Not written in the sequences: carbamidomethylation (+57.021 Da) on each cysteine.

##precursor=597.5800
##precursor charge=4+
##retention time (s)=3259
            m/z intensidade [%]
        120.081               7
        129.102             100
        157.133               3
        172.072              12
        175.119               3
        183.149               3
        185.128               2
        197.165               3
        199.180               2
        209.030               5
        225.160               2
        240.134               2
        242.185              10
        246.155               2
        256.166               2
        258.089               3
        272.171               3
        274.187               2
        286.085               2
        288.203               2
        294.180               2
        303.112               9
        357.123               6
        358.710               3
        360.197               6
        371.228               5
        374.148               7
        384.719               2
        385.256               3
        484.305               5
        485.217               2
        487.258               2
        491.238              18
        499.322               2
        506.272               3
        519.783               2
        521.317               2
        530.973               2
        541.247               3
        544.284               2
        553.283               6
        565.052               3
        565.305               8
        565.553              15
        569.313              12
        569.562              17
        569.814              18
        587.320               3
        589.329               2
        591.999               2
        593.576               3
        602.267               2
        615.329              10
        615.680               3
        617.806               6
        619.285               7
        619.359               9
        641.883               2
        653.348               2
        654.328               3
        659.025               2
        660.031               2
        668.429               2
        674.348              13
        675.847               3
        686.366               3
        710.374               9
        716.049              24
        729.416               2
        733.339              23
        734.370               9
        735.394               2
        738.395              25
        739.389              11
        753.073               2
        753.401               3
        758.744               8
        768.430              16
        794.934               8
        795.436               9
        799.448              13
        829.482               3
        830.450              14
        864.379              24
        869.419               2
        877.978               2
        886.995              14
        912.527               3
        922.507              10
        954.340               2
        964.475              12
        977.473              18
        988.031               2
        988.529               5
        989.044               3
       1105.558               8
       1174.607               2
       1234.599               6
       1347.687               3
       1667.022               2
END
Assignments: 738.395 [y12++], 716.049 [y19+++], 864.379 [y7], 733.339 [y6], 569.814 [y20++++ 13C2], 977.473 [y8], 491.238 [y4], 569.562 [y20++++ 13C], 830.450 [y14++], 886.995 [y15++], 799.448 [b8], 674.348 [y11++], 172.072 [int(GN)], 569.313 [y20++++], 242.185 [b2], 615.329 [b6], 922.507 [y16++], 795.436 [y13++ 13C], 303.112 [int(GNM)], 794.934 [y13++], 1105.558 [y9], 758.744 [y20+++], 374.148 [int(MNQ)], 360.197 [y3], 1234.599 [y10], 617.806 [y10++], 553.283 [y9++], 988.529 [y17++ 13C], 371.228 [int(KLE)], 912.527 [b9], 1347.687 [y11], 175.119 [y1], 157.133 [int(AL-CO)], 988.031 [y17++], 877.978 [y15-H2O++], 659.025 [y17+++], 602.267 [y5-NH3], 246.155 [y2], 544.284 [b5], 225.160 [b2-NH3], 641.883 [b12++], 499.322 [int(KLEK)], 256.166 [int(ALA)], 185.128 [int(AL)]
Assignment: IKGNMALAIKLEKLMNQMNAR
Match probability: 0.99
PTMs: none
Error: -4.3 ppm
Intensity explained: 55%
Cleavages seen: 18 of 20
Species: Homo sapiens
Order not fixed by the main ion series: G3-N4, N16-Q17

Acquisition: Taxonomy: Homo sapiens. Proteins were digested with trypsin. MS/MS fragmentation: HCD.